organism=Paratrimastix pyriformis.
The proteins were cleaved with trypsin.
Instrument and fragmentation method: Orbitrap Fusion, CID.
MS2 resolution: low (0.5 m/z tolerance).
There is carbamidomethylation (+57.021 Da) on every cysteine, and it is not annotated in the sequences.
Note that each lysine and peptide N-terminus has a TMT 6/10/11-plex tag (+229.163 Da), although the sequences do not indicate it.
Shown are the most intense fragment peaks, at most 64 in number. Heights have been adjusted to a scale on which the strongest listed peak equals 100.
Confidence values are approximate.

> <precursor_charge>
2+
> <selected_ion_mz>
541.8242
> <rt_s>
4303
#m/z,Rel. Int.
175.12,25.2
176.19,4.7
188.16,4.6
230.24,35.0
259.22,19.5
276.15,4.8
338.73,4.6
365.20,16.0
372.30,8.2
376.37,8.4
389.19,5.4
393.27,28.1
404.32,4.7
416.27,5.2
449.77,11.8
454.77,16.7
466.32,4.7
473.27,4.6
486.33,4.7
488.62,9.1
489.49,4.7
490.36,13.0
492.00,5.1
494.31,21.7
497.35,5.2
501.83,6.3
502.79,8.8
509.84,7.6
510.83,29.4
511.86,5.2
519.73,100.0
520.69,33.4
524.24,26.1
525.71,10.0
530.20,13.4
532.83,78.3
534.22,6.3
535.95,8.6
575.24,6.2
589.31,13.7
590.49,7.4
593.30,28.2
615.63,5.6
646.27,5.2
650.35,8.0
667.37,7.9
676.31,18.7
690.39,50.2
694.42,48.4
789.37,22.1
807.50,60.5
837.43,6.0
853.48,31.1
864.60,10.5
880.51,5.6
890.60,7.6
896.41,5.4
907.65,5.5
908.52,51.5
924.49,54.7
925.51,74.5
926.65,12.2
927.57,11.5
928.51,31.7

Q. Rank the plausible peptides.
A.
1. YTVTLTR, 99%

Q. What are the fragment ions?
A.
y1: 175.12
y2-NH3: 259.22
y2: 276.15
a1: 365.20
y3-NH3: 372.30
y3: 389.19
b1: 393.27
a2: 466.32
y4-NH3: 473.27
y4: 490.36
b2: 494.31
parent-H2O^2+: 532.83
y5: 589.31
b3: 593.30
b4-H2O: 676.31
y6: 690.39
b4: 694.42
b5-H2O: 789.37
b5: 807.50
a6: 880.51
b6-H2O: 890.60
b6: 908.52

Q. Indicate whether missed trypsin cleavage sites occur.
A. No missed sites.

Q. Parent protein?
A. Fibronectin type-III domain-containing protein (PAPYR_7668, A0ABQ8UGD9), residues 423 to 429.

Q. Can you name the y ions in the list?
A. y1, y2, y3, y4, y5 and y6.

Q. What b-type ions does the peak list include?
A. b1, b2, b3, b4, b5 and b6.